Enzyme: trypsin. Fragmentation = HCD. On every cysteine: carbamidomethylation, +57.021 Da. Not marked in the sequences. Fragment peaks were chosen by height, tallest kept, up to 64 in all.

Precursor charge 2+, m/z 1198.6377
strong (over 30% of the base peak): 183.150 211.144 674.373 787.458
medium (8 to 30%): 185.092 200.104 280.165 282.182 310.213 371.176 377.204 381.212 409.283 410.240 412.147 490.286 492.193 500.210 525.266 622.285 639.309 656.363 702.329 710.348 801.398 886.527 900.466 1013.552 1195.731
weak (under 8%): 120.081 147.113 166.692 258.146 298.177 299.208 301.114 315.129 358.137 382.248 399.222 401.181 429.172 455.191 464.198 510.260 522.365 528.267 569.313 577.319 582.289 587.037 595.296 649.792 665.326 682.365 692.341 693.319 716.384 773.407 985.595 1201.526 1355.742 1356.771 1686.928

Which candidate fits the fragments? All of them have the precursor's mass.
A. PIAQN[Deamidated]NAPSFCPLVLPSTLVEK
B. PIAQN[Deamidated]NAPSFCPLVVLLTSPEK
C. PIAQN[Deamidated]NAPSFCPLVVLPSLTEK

C, namely PIAQN[Deamidated]NAPSFCPLVVLPSLTEK.

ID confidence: 0.95
Explained peaks: imm(F) at 120.081 | y1 at 147.113 | a2 at 183.150 | int(PS) at 185.092 | int(AQ) at 200.104 | b2 at 211.144 | y2-H2O at 258.146 | int(LPS-H2O) at 280.165 | b3 at 282.182 | int(LPS) at 298.177 | int(N[Deamidated]NA) at 301.114 | int(PLV) at 310.213 | int(AQN[Deamidated]) at 315.129 | int(QN[Deamidated]N) at 358.137 | int(CPL) at 371.176 | y3 at 377.204 | a4 at 382.248 | int(PSLT) at 399.222 | int(PLVV) at 409.283 | b4 at 410.240 | int(AQN[Deamidated]N) at 429.172 | y4 at 490.286 | int(PSFC) at 492.193 | int(PLVVL) at 522.365 | b5 at 525.266 | int(PSLTE) at 528.267 | y5 at 577.319 | b6-NH3 at 622.285 | b6 at 639.309 | y6-H2O at 656.363 | y6 at 674.373 | b7-H2O at 692.341 | b7-NH3 at 693.319 | int(PSFCPL) at 702.329 | b7 at 710.348 | y7 at 787.458 | y8 at 886.527 | y9 at 985.595 | y11 at 1195.731 | b11 at 1201.526 | y15 at 1686.928